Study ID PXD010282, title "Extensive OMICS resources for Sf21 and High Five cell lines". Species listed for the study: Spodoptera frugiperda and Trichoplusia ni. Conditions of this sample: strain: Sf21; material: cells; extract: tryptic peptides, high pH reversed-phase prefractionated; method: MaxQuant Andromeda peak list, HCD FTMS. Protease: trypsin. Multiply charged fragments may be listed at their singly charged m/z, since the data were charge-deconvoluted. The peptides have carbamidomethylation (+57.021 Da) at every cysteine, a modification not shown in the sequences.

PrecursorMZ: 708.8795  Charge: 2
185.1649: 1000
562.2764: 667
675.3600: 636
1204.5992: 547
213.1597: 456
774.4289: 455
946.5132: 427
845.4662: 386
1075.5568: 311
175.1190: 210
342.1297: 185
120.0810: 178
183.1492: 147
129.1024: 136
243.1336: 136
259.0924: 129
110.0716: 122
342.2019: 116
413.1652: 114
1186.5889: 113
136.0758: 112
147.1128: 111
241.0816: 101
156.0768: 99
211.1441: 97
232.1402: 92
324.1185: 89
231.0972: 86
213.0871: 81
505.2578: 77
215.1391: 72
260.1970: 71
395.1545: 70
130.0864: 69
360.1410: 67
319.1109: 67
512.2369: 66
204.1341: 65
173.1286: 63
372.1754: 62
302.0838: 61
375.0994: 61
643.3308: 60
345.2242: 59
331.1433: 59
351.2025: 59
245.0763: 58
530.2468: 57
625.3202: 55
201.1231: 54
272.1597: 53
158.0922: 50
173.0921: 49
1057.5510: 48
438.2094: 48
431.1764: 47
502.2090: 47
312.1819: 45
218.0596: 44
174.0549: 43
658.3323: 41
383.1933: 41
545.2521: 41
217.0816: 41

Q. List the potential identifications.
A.
* VIEETAVLGCLGR | near certain

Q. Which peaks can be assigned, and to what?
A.
158.09  y1-NH3
173.09  internal-TA
175.12  y1
185.16  a2
213.09  internal-ET-H2O
213.16  b2
215.14  internal-IE-CO
218.06  internal-GC
231.10  internal-ET
232.14  y2
241.08  internal-EE-H2O
243.13  internal-IE
259.09  internal-EE
272.16  internal-TAV
331.14  internal-LGC
342.13  internal-EET-H2O
342.20  b3
345.22  y3
360.14  internal-EET
372.18  internal-IEE
431.18  internal-EETA
505.26  y4
545.25  y5-NH3
562.28  y5
625.32  b6-H2O
643.33  b6
658.33  y6-NH3
675.36  y6
774.43  y7
845.47  y8
946.51  y9
1057.55  y10-H2O
1075.56  y10
1186.59  y11-H2O
1204.60  y11

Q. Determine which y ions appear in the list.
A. y1, y2, y3, y4, y5, y6, y7, y8, y9, y10 and y11.

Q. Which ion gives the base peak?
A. The ion observed at m/z 185.1649 is a2. It represents the first 2 residues (VI), charge 1+, minus CO.